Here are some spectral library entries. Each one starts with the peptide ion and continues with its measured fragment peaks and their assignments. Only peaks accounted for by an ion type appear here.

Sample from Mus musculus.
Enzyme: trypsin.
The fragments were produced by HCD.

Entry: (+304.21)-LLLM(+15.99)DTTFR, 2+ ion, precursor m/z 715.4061
m/z=120.081 | height=2 | assignment=imm. F
m/z=158.092 | height=1 | assignment=y1-NH3
m/z=175.119 | height=4 | assignment=y1
m/z=305.161 | height=2 | assignment=y2-NH3
m/z=305.214 | height=1 | assignment=cleaved tag
m/z=390.303 | height=2 | assignment=a1
m/z=418.298 | height=5 | assignment=b1
m/z=423.235 | height=1 | assignment=y3
m/z=524.283 | height=13 | assignment=y4
m/z=531.383 | height=4 | assignment=b2
m/z=639.309 | height=1 | assignment=y5
m/z=644.466 | height=3 | assignment=b3
m/z=683.406 | height=100 | assignment=prec-CH4SO++
m/z=722.347 | height=1 | assignment=y6-CH4SO
m/z=835.432 | height=2 | assignment=y7-CH4SO
m/z=842.531 | height=6 | assignment=b5-CH4SO
m/z=906.532 | height=3 | assignment=b5
m/z=948.515 | height=4 | assignment=y8-CH4SO
m/z=1012.515 | height=1 | assignment=y8
Certainty: 99%

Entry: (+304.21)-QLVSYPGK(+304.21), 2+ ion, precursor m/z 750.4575
m/z=433.273 | height=38 | assignment=b1
m/z=451.320 | height=26 | assignment=y1
m/z=546.358 | height=29 | assignment=b2
m/z=605.394 | height=100 | assignment=y3
m/z=645.425 | height=40 | assignment=b3
m/z=732.459 | height=22 | assignment=b4
m/z=768.457 | height=18 | assignment=y4
m/z=855.490 | height=36 | assignment=y5
m/z=877.510 | height=23 | assignment=b5-H2O
m/z=895.521 | height=30 | assignment=b5
m/z=954.556 | height=14 | assignment=y6
m/z=1067.643 | height=17 | assignment=y7
Certainty: 99%

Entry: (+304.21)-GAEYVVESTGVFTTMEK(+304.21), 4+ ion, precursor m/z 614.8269
m/z=120.081 | height=20 | assignment=imm. F
m/z=136.076 | height=42 | assignment=imm. Y
m/z=157.097 | height=5 | assignment=int(GV)
m/z=205.100 | height=4 | assignment=int(TM-CO)
m/z=229.118 | height=10 | assignment=int(VE)
m/z=233.096 | height=5 | assignment=int(TM)
m/z=261.091 | height=4 | assignment=int(ME)
m/z=281.680 | height=4 | assignment=y2-H2O++
m/z=305.214 | height=3 | assignment=cleaved tag
m/z=345.177 | height=3 | assignment=int(STGV)
m/z=356.205 | height=6 | assignment=y3++
m/z=433.274 | height=4 | assignment=b2
m/z=451.320 | height=72 | assignment=y1
m/z=562.316 | height=45 | assignment=b3
m/z=562.351 | height=7 | assignment=y2-H2O
m/z=580.363 | height=78 | assignment=y2
m/z=697.383 | height=7 | assignment=a4
m/z=711.403 | height=34 | assignment=y3
m/z=725.379 | height=100 | assignment=b4
m/z=796.454 | height=4 | assignment=a5
m/z=812.450 | height=22 | assignment=y4
m/z=824.447 | height=65 | assignment=b5
m/z=913.500 | height=14 | assignment=y5
m/z=923.515 | height=19 | assignment=b6
m/z=1052.562 | height=12 | assignment=b7
m/z=1060.563 | height=15 | assignment=y6
Certainty: 99%